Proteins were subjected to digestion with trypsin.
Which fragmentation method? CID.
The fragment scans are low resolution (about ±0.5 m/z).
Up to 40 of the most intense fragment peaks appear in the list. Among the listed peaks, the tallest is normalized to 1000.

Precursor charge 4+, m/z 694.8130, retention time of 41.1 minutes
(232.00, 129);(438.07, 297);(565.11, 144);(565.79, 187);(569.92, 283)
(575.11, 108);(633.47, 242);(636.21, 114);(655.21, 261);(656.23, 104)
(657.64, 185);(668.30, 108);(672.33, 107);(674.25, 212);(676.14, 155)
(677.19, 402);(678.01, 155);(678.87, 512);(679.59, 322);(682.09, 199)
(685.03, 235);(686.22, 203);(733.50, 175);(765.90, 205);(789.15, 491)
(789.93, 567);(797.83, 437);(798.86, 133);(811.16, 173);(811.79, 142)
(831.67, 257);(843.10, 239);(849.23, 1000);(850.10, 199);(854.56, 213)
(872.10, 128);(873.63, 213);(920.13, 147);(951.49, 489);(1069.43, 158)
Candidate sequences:
- ASGEHVTEEEIESLM(+15.99)KDGDKNNDGR (prob. 0.90)
Modifications: oxidation on M15
Molecular formula: C110H178N34O48S
Calculated mass: 2775.2253 Da
Bond coverage: 9 of 24
Measured neutral mass: 2775.223 Da
Residues the ladder does not order: A1-S2, G3-H5, V6-E10, S13-L14, M15-D17, G18-K20, N21-D23, G24-R25
Peak labels: b23+++ = 849.23, b17++ = 951.49, y14++ = 797.83, y11++ = 633.47, y23+++ = 873.63, y15++ or y22+++ = 854.56, y20+++ = 765.90, y13++ = 733.50, b8+ or b22+++ = 811.16, b10+ = 1069.43, y2+ = 232.00, y5+ = 575.11